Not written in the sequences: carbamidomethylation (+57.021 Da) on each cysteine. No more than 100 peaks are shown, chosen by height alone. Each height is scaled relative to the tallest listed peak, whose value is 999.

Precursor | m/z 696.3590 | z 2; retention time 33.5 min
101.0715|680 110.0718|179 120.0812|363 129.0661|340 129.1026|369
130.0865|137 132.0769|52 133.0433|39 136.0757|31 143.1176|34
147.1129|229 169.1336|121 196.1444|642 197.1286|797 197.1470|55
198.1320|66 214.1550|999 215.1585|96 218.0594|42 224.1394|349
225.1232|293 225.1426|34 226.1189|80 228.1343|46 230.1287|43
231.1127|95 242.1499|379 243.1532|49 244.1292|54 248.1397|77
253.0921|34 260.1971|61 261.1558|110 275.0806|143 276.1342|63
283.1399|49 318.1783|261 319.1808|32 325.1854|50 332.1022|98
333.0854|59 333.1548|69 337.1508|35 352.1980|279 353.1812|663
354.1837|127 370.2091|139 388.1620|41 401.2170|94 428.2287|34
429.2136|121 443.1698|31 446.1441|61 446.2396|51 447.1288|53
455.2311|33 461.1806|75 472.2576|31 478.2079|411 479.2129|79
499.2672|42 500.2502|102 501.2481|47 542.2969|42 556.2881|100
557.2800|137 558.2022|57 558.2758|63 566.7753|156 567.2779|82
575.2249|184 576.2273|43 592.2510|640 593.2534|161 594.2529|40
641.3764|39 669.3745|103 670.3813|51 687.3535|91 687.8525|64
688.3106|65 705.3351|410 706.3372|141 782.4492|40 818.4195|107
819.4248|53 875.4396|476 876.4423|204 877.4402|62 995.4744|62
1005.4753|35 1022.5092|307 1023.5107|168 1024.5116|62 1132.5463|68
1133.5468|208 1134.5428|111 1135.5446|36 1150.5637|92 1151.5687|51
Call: QIQFGLINCGNK [secure]
Mass error: +0.5 ppm
Share of listed intensity explained: 74%
Cleavages seen: 10 of 11
From protein: Fascin (FSCN1, Q16658)
Taxon: Homo sapiens
Measured neutral mass: 1390.703 Da
Fragment annotation:
- 147.11: y1
- 261.16: y2
- 318.18: y3
- 478.21: y4
- 592.25: y5
- 705.34: y6
- 818.42: y7
- 875.44: y8
- 1022.51: y9
- 1150.56: y10
- 242.15: b2
- 370.21: b3
- 129.10: y1-H2O
- 130.09: y1-NH3
- 244.13: y2-NH3
- 461.18: y4-NH3
- 575.22: y5-NH3
- 688.31: y6-NH3
- 1005.48: y9-NH3
- 1133.55: y10-NH3
- 224.14: b2-H2O
- 225.12: b2-NH3
- 352.20: b3-H2O
- 353.18: b3-NH3
- 499.27: b4-H2O
- 500.25: b4-NH3
- 556.29: b5-H2O
- 669.37: b6-H2O
- 782.45: b7-H2O
- 101.07: a1
- 214.16: a2
- 687.35: precursor-H2O(2+)
- 218.06: internal CG
- 228.13: internal IN
- 248.14: internal QF-CO
- 275.08: internal NC
- 276.13: internal QF
- 332.10: internal NCG
- 333.15: internal QFG
- 388.16: internal INC
- 446.14: internal NCGN
- 446.24: internal IQFG
- 501.25: internal LINC
- 120.08: imm. F
- 133.04: imm. C(cam)
- 215.16: a2 isotope
- 225.14: b2-H2O isotope
- 243.15: b2 isotope
- 319.18: y3 isotope
- 354.18: b3-NH3 isotope
- 479.21: y4 isotope
- 576.23: y5-NH3 isotope
- 593.25: y5 isotope
- 594.25: y5 2nd isotope
- 670.38: b6-H2O isotope
- 687.85: precursor-H2O(2+) isotope
- 706.34: y6 isotope
- 819.42: y7 isotope
- 876.44: y8 isotope
- 877.44: y8 2nd isotope
- 1023.51: y9 isotope
- 1024.51: y9 2nd isotope
- 1134.54: y10-NH3 isotope
- 1135.54: y10-NH3 2nd isotope
- 1151.57: y10 isotope

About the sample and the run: The sample analysed here came from Homo sapiens. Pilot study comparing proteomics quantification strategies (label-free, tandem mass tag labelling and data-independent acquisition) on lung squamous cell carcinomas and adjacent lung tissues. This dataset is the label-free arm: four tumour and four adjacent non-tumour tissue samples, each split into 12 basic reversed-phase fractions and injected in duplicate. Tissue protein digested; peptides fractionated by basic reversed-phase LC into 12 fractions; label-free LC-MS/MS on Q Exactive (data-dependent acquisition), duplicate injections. Fragmented by HCD.